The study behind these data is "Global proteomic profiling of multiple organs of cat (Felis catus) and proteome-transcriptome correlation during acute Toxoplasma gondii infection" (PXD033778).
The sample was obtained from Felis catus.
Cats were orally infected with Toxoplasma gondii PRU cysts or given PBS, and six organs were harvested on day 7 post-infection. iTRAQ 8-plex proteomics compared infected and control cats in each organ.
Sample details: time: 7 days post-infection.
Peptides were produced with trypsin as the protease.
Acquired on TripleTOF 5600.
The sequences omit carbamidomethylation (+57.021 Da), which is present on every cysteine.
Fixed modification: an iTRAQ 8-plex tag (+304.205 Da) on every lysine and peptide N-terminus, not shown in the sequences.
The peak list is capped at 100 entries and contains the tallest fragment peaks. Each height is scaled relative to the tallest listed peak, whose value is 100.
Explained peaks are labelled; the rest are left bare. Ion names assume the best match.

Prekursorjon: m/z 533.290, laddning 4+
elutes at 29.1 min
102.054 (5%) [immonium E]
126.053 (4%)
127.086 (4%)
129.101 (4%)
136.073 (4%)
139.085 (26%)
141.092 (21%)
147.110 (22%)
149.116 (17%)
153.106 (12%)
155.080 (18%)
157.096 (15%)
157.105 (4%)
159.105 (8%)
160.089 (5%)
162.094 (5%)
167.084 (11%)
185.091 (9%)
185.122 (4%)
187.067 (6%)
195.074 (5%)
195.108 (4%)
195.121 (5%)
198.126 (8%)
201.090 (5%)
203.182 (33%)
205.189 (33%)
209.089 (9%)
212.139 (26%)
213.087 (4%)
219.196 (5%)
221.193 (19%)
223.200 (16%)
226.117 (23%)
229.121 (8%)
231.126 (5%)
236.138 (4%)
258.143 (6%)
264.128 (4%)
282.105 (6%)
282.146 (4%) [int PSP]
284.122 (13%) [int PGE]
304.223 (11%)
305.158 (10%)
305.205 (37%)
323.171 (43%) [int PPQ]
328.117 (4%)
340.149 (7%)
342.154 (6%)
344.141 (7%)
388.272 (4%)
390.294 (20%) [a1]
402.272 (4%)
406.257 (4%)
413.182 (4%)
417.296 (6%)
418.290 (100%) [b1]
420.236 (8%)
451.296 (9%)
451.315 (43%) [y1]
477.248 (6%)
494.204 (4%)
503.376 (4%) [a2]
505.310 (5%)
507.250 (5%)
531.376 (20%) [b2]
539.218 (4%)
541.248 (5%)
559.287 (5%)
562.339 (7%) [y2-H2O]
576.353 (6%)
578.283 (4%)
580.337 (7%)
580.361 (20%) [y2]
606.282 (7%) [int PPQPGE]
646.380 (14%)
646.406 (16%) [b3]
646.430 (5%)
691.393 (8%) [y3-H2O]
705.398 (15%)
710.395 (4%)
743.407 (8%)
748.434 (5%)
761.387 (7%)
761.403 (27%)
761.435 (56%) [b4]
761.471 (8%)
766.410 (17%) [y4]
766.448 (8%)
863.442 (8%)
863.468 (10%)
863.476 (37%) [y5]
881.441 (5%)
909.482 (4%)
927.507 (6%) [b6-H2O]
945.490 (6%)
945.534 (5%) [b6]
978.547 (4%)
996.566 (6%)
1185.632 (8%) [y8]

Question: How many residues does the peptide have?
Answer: It has 14 residues.

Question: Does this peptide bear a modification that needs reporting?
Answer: Negative.

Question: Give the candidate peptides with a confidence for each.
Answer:
- ILDDPSPPQPGEEK | 0.99

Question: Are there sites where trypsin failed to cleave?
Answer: No missed cleavages.